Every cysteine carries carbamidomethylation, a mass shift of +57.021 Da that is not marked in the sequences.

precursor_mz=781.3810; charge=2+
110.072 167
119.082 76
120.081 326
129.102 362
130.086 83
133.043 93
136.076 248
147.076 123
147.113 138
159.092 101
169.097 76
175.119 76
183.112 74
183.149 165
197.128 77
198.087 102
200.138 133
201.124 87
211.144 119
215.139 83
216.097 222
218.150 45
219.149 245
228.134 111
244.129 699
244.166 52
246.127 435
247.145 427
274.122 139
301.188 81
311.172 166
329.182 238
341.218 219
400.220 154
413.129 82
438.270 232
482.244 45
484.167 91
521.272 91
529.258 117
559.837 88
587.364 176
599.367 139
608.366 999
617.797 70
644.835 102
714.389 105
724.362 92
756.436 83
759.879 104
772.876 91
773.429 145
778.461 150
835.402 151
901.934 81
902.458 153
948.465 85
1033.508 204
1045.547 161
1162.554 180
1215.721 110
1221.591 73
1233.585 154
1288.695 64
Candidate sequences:
1) [Carbamyl]-ATLAEMEADGLKNR	80%
2) anything else	20%
Observed mass: 1560.747 Da
Peak assignments:
175.12 → y1+
587.36 → y5+
773.43 → y7+
902.46 → y8+
1033.51 → y9+
1162.55 → y10+
1233.59 → y11+
724.36 → y13++
216.10 → b2+
329.18 → b3+
400.22 → b4+
529.26 → b5+
198.09 → b2-H2O+
311.17 → b3-H2O+
301.19 → a3+
772.88 → precursor-NH3++

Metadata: The sample material stems from Nematostella vectensis. Peptides were generated by digestion with trypsin. The instrument was Q Exactive, and the fragmentation method was HCD.